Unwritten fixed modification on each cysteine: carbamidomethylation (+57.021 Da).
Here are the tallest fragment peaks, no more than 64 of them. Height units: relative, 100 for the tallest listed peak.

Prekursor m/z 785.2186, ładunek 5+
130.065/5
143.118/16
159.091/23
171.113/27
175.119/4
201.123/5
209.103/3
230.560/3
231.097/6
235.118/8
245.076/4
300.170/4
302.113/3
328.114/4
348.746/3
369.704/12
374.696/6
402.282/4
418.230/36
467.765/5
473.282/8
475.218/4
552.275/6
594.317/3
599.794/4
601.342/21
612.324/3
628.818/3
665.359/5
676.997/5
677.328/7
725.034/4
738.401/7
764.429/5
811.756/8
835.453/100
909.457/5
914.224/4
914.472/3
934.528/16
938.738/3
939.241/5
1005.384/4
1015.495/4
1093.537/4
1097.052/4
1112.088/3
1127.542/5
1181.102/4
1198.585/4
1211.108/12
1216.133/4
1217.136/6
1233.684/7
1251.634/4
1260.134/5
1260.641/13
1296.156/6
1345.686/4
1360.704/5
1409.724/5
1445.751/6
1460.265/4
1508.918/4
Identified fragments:
175.119 y(1) +R
473.282 y(4) +ANL
601.342 y(5) +Q
738.401 y(6) +H
369.704 y(6)^2
835.453 y(7) +P
418.230 y(7)^2
1233.684 y(10) +WLV
1216.133 y(21)^2
171.113 b(2) +VA
934.528 b(9)
1360.704 b(13)-18
143.118 a(2)
201.123 VT internal
209.103 AH internal
231.097 TE internal
235.118 PH internal
245.076 DE internal
300.170 WL internal
302.113 DW internal
159.091 immonium W
Putative peptide: VAVTELAHIVDETLAANNLDRSQLDWLVPHQANLR
Chance of being right: 0.90
Could also be: none found
Modified residues: none
Elemental formula: C172H277N51O54
Theoretical neutral mass: 3921.0497 Da
Error: +1.8 ppm
Matched intensity: 61%
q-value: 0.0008
Source protein: Beta-ketoacyl-[acyl-carrier-protein] synthase III (fabH, P0A6R2)
Residues: 215-249
Stretches of unproven order: V1-A2, V3-I9, V10-L14, A15-D25, W26-V28, A32-L34

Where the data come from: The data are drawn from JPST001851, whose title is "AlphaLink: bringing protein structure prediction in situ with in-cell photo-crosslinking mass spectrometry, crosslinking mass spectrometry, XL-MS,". This one is from Escherichia coli. Digested with trypsin. Which instrument? Orbitrap Fusion Lumos.